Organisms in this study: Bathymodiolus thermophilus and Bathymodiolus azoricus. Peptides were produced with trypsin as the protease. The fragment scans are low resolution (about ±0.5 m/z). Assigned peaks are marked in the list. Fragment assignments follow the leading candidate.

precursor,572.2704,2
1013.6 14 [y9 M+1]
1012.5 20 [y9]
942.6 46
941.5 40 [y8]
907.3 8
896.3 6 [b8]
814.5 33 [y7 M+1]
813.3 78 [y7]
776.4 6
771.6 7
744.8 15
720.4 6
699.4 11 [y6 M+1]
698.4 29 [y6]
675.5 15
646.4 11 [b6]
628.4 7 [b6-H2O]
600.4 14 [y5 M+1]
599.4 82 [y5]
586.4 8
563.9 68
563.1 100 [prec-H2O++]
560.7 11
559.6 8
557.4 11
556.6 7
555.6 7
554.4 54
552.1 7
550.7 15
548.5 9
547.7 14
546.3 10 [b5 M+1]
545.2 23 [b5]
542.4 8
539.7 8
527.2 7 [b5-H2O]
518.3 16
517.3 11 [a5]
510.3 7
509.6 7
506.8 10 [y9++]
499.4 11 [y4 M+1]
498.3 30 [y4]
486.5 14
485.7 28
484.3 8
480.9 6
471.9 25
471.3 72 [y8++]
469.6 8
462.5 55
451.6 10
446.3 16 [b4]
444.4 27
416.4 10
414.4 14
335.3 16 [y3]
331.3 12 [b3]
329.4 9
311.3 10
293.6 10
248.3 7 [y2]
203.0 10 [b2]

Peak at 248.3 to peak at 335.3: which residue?
The spacing of 87.0 matches serine (S), whose residue mass is 87.0.

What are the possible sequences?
{"MAQDVTYSTK": "99%"}

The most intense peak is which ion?
The annotation at m/z 563.1 is prec-H2O++, which stands for the whole peptide after loss of water.

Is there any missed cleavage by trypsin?
None.

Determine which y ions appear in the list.
y2, y3, y4, y5, y6, y7, y8 and y9.